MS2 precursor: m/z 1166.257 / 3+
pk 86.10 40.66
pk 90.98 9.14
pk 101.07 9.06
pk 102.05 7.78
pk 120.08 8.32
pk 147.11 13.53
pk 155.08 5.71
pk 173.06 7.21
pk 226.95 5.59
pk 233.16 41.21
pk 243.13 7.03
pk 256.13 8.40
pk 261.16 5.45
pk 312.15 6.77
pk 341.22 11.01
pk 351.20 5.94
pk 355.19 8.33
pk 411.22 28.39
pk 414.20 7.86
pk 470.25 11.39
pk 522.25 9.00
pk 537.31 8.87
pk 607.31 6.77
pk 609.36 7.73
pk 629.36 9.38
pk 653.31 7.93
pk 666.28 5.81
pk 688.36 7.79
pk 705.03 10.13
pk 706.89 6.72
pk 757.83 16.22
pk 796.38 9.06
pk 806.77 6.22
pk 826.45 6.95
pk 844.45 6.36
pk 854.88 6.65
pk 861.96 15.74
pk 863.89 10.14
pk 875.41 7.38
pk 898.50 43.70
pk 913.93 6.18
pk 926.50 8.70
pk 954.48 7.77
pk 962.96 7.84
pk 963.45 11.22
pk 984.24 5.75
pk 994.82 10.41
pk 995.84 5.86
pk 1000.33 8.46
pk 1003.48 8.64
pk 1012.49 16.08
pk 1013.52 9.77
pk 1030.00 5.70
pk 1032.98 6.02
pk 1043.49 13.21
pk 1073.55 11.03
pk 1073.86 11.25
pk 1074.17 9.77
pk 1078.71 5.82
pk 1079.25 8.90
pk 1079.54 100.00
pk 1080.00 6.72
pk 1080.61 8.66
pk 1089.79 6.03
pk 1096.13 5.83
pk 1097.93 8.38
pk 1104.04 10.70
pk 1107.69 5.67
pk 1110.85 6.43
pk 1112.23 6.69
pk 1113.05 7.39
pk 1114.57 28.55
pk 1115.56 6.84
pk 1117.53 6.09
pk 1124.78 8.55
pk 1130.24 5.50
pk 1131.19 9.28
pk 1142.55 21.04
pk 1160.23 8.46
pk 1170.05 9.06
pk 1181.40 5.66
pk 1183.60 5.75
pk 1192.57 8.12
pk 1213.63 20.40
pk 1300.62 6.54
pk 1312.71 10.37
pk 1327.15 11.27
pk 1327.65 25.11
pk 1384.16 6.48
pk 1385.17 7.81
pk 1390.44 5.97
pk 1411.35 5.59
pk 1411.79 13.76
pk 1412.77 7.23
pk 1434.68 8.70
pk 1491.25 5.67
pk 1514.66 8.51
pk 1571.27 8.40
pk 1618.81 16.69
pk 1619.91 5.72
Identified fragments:
y31^3: 1079.54
y9: 898.50
a2: 233.16
L/I immonium: 86.10
y11: 1114.57
int. PDVV: 411.22
y25^2 M+1: 1327.65
y12: 1213.63
y31^2: 1618.81
y17^2: 861.96
y14: 1411.79
y1: 147.11
y25^2: 1327.15
y13: 1312.71
y10: 1013.52
b6: 629.36
Q immonium: 101.07
y18^2: 926.50
y27^2: 1434.68
precursor-H2O^3: 1160.23
int. PGT: 256.13
F immonium: 120.08
y7: 688.36
E immonium: 102.05
int. PDVVVV: 609.36
b8-H2O: 826.45
int. PDV: 312.15
y26^2: 1384.16
b8: 844.45
y28^2: 1491.25
b2: 261.16
Top candidate: FIPGTLTNPDYAGYIEPDVVVVTDPIGDAQAVK and a sodium ion in place of a proton (+21.982 Da), position not fixed by the fragments, 40%

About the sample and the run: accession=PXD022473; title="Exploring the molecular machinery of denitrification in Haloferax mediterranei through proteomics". Taxonomy: Haloferax mediterranei ATCC 33500. The protease used was trypsin. Fragmentation was carried out by CID.